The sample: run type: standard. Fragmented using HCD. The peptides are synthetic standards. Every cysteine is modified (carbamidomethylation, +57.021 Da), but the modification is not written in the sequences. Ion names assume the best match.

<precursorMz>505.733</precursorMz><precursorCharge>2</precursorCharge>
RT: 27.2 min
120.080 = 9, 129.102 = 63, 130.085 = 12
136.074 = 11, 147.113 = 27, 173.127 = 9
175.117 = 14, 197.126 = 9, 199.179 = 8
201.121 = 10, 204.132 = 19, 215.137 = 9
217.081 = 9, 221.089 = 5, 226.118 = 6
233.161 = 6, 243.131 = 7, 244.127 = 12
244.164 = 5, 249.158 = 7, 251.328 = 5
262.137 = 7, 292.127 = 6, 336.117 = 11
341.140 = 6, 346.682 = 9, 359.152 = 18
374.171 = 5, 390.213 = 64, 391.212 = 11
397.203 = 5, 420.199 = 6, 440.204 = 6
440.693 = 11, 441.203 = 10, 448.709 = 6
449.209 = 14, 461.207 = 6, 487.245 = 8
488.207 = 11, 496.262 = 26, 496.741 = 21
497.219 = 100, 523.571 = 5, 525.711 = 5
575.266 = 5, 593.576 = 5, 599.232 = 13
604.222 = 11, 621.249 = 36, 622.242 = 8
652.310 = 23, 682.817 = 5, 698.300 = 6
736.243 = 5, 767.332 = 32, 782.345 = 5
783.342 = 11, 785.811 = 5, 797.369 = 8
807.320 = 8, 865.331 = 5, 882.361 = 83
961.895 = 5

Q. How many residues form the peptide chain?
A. The peptide has 8 residues.

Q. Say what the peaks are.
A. 147.113 y1 +K; 204.132 y2 +G; 390.213 y3 +W; 652.310 y5 +FD; 767.332 y6 +D; 882.361 y7 +D; 244.127 b2 +KD; 359.152 b3 +D; 621.249 b5 +FD; 807.320 b6 +W; 129.102 y1-H2O; 130.085 y1-NH3; 865.331 y7-NH3; 226.118 b2-H2O; 341.140 b3-H2O; 488.207 b4-H2O; 604.222 b5-NH3; 497.219 precursor-NH3(2+); 120.080 F immonium

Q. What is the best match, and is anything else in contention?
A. KDDFDWGK, 0.99

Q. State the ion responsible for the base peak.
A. Assignment for m/z 497.219: precursor-NH3(2+), i.e. the whole peptide after loss of ammonia.

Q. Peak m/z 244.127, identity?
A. m/z 244.127 is identified as b2, representing the first 2 residues (KD), charge 1+.